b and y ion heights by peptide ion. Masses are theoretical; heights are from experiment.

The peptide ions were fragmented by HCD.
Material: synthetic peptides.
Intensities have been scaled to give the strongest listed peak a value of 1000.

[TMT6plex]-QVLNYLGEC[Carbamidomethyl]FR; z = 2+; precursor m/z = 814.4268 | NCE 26
BEGIN PEAKS
(175.119 370) (y1),
(322.187 70) (y2),
(358.229 1000) (b1),
(457.297 730) (b2),
(482.218 410) (y3),
(570.381 520) (b3),
(668.282 370) (y5),
(684.424 330) (b4),
(781.366 290) (y6),
(847.488 510) (b5),
(944.429 220) (y7),
(960.572 470) (b6),
(1017.593 150) (b7),
(1058.472 530) (y8),
(1146.636 400) (b8),
(1171.556 690) (y9),
(1270.625 760) (y10),
(1306.666 190) (b9),
(1453.735 160) (b10)
END PEAKS

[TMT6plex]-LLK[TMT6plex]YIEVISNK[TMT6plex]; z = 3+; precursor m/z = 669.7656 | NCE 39
BEGIN PEAKS
(343.254 200) (b1),
(376.276 160) (y1),
(407.302 240) (b3 2+),
(456.338 90) (b2),
(488.833 430) (b4 2+),
(490.319 170) (y2),
(545.375 390) (b5 2+),
(577.351 560) (y3),
(609.897 1000) (b6 2+),
(659.431 540) (b7 2+),
(690.435 320) (y4),
(715.973 180) (b8 2+),
(759.489 70) (b9 2+),
(776.479 50) (y9 2+),
(789.503 160) (y5),
(813.596 20) (b3),
(816.510 30) (b10 2+),
(833.021 110) (y10 2+),
(918.546 180) (y6),
(976.660 20) (b4),
(1031.630 50) (y7),
(1089.744 20) (b5),
(1194.693 40) (y8),
(1218.786 30) (b6),
(1317.855 10) (b7),
(1430.939 10) (b8)
END PEAKS

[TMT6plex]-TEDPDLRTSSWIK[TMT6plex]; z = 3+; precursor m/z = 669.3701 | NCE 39
BEGIN PEAKS
(331.218 90) (b1),
(376.276 380) (y1),
(460.260 90) (b2),
(489.360 100) (y2),
(528.780 10) (b7 2+),
(553.830 30) (y7 2+),
(575.287 650) (b3),
(610.372 1000) (y8 2+),
(675.439 50) (y3),
(716.411 340) (y10 2+),
(762.471 40) (y4),
(787.367 310) (b5),
(849.503 50) (y5),
(900.451 10) (b6),
(950.551 50) (y6)
END PEAKS

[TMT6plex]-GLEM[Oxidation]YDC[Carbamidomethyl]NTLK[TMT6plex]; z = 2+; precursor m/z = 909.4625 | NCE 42
BEGIN PEAKS
(287.192 960) (b1),
(376.276 920) (y1),
(400.276 650) (b2),
(489.360 370) (y2),
(529.318 1000) (b3),
(590.407 200) (y3),
(676.354 50) (b4),
(704.450 110) (y4),
(864.481 200) (y5),
(954.444 20) (b6),
(979.508 70) (y6),
(1142.571 40) (y7)
END PEAKS

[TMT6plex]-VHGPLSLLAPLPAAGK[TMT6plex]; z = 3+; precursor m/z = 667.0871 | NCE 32
BEGIN PEAKS
(310.690 10) (b4 2+),
(329.239 10) (b1),
(336.716 700) (y5 2+),
(367.232 160) (b5 2+),
(376.276 40) (y1),
(393.258 30) (y6 2+),
(410.748 330) (b6 2+),
(433.297 180) (y2),
(441.784 60) (y7 2+),
(466.298 60) (b2),
(467.290 500) (b7 2+),
(477.303 30) (y8 2+),
(504.334 250) (y3),
(523.319 60) (b3),
(523.832 440) (b8 2+),
(559.350 410) (b9 2+),
(575.371 120) (y4),
(607.877 90) (b10 2+),
(664.419 30) (b11 2+),
(672.424 1000) (y5),
(733.456 40) (b5),
(785.508 50) (y6),
(820.488 30) (b6),
(882.561 520) (y7),
(933.572 80) (b7),
(953.598 90) (y8),
(1046.656 160) (b8),
(1066.682 20) (y9),
(1117.693 310) (b9),
(1327.830 70) (b11)
END PEAKS

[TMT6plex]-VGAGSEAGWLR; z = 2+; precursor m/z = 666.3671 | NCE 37
BEGIN PEAKS
(175.119 1000) (y1),
(288.203 70) (y2),
(329.239 410) (b1),
(386.260 200) (b2),
(474.282 30) (y3),
(514.319 50) (b4),
(531.304 70) (y4),
(601.351 130) (b5),
(602.341 520) (y5),
(730.393 410) (b6),
(731.383 130) (y6),
(801.430 250) (b7),
(818.416 50) (y7),
(858.452 880) (b8),
(875.437 220) (y8),
(946.474 130) (y9),
(1003.496 960) (y10),
(1044.531 350) (b9),
(1157.615 290) (b10)
END PEAKS

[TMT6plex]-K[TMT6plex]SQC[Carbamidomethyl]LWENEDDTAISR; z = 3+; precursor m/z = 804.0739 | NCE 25
BEGIN PEAKS
(175.119 180) (y1),
(262.151 135) (y2),
(294.218 34) (b1 2+),
(337.734 22) (b2 2+),
(375.235 45) (y3),
(401.763 157) (b3 2+),
(446.272 67) (y4),
(481.778 461) (b4 2+),
(538.320 832) (b5 2+),
(547.320 843) (y5),
(587.428 67) (b1),
(631.360 686) (b6 2+),
(662.347 393) (y6),
(668.294 34) (y11 2+),
(695.881 708) (b7 2+),
(752.903 259) (b8 2+),
(777.374 236) (y7),
(802.519 67) (b3),
(817.424 292) (b9 2+),
(874.938 427) (b10 2+),
(906.416 157) (y8),
(932.451 1000) (b11 2+),
(982.975 101) (b12 2+),
(1018.493 247) (b13 2+),
(1020.459 494) (y9),
(1075.035 124) (b14 2+),
(1149.502 405) (y10),
(1335.581 326) (y11),
(1390.755 45) (b7),
(1448.665 67) (y12)
END PEAKS